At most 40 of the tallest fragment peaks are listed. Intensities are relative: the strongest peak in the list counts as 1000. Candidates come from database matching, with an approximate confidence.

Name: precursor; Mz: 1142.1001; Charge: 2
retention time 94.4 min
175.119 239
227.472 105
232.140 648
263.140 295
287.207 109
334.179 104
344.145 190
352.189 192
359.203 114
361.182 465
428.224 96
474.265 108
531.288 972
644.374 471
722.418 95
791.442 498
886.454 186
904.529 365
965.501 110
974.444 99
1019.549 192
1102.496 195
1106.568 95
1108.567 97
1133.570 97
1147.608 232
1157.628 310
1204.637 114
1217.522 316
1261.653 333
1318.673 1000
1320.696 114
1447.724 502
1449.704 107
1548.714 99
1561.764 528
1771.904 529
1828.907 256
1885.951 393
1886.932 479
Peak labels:
175.12 → y1 +R
232.14 → y2 +G
361.18 → y3 +E
474.27 → y4 +L
531.29 → y5 +G
644.37 → y6 +L
791.44 → y7 +F
904.53 → y8 +L
1019.55 → y9 +D
1147.61 → y11 +GA
1204.64 → y12 +G
1261.65 → y13 +G
1318.67 → y14 +G
1447.72 → y15 +E
1561.76 → y16 +N
1771.90 → y18 +PL
886.45 → y18++
1828.91 → y19 +G
1885.95 → y20 +G
722.42 → b8
965.50 → b10 +NE
1133.57 → parent-NH3++
Match: VGIQGGPLNEGGGGADLFLGLEGR (prob. 0.90)
Molecular formula: C99H159N29O33; Calculated mass: 2282.1655 Da; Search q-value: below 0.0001; From protein: Outer membrane protein beta-barrel domain-containing protein (MXAN_7032, Q1CWS8); Protein positions: 123-146; Organism: Myxococcus xanthus

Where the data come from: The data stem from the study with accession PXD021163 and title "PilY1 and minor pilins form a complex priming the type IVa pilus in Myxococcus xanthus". Taxon: Myxococcus xanthus DK 1622. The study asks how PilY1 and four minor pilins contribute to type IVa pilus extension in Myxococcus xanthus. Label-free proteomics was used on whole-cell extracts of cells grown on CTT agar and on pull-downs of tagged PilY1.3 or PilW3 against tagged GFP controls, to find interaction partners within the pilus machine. Digestion enzyme: trypsin. MS instrument: Q Exactive.